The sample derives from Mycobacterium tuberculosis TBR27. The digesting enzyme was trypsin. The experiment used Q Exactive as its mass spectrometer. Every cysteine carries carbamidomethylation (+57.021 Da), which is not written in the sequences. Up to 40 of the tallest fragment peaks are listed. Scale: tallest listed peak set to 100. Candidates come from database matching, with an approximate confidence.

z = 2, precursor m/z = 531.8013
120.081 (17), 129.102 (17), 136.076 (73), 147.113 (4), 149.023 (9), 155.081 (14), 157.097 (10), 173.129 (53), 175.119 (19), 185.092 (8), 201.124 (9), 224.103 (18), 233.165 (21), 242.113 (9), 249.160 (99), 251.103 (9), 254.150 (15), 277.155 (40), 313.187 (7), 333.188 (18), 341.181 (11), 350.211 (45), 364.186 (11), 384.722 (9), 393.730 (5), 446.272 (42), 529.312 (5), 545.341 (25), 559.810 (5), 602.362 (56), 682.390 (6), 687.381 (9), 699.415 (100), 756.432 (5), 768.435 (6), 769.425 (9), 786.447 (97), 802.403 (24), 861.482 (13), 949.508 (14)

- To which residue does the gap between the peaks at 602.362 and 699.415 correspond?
  The gap is 97.053, which matches proline (P), residue mass 97.053.

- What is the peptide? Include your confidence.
    LYSPGVISAR	high, 99%

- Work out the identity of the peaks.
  {"y1": 175.119, "y3": 333.188, "y4": 446.272, "y5": 545.341, "y6": 602.362, "y7": 699.415, "y7++": 350.211, "y8": 786.447, "y8++": 393.730, "y9": 949.508, "b2": 277.155, "b3": 364.186, "y7-NH3": 682.390, "y8-H2O": 768.435, "y8-NH3": 769.425, "y8-H2O++": 384.722, "a2": 249.160, "int. GV-CO": 129.102, "int. PG": 155.081, "int. GV": 157.097, "int. IS-CO": 173.129, "int. SP": 185.092, "int. IS": 201.124, "int. SPG-H2O": 224.103, "int. SPG": 242.113, "int. YS": 251.103, "int. PGV": 254.150, "int. SPGV": 341.181, "imm. Y": 136.076}

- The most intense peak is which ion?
  mz=699.415; ion=y7; description=the last 7 residues (PGVISAR), charge 1+

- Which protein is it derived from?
  Putative cytochrome P450 139 (cyp139, P9WPM1), residues 294 to 303.